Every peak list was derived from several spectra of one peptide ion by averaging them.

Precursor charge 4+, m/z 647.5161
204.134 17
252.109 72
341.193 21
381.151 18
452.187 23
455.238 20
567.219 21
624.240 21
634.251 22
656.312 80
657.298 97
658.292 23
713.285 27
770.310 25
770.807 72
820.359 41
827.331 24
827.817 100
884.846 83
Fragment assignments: 204.13: y2, 252.11: b2, 341.19: y3, 381.15: b3, 452.19: b4, 455.24: y4, 567.22: b5, 624.24: b6, 634.25: b11²⁺, 657.30: y6, 658.29: y6 iso1, 713.29: b13²⁺, 770.31: b14²⁺, 820.36: y7, 827.33: b15²⁺
Proposed sequence: HNEAN(+0.98)GEENRDGTNNNYSN(+0.98)NHGK (0.35); alternatively HNEAN(+0.98)GEENRDGTNN(+0.98)NYSNNHGK (0.20); alternatively HNEAN(+0.98)GEENRDGTNNN(+0.98)YSNNHGK (0.15); alternatively HNEAN(+0.98)GEENRDGTN(+0.98)NNYSNNHGK (0.10)
Protein: Glycogen debranching enzyme (glgX, P15067)
Location: 457-479
Species: Escherichia coli

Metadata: The sample comes from Escherichia coli. The fragments were produced by HCD.